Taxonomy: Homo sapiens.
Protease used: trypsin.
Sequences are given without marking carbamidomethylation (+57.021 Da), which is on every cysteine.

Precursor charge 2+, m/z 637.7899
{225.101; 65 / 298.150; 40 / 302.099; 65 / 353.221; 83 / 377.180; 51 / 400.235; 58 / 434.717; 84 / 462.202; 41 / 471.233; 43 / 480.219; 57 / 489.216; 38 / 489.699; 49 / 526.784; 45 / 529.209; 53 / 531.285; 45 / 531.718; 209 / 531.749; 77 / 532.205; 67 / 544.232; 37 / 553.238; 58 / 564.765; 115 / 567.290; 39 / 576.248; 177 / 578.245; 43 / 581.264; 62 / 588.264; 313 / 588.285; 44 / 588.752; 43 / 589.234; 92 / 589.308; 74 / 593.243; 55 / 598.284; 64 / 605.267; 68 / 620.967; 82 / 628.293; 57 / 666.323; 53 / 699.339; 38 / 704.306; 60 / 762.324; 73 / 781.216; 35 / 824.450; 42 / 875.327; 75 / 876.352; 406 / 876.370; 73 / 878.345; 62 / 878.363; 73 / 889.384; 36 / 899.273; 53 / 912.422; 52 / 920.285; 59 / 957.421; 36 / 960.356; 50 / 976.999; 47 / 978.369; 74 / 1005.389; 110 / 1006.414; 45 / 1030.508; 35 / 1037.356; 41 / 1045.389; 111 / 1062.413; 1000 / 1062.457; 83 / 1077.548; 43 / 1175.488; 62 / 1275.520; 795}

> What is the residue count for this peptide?
11 residues in total.

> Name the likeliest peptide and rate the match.
- VIGEDGQSVY[Phospho]K, probability 0.99

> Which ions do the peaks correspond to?
| m/z | ion |
|---|---|
| 489.216 | y3+ |
| 576.248 | y4+ |
| 704.306 | y5+ |
| 876.352 | y7+ |
| 1005.389 | y8+ |
| 1062.413 | y9+ |
| 531.718 | y9++ |
| 1175.488 | y10+ |
| 588.264 | y10++ |
| 699.339 | b7+ |
| 1045.389 | y9-NH3+ |
| 302.099 | int GED |

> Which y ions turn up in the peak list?
y3, y4, y5, y7, y8, y9 and y10.

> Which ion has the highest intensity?
The peak at m/z 1062.413 is assigned to y9+, which represents the last 9 residues (GEDGQSVYK), charge 1+.

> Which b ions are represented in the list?
b7.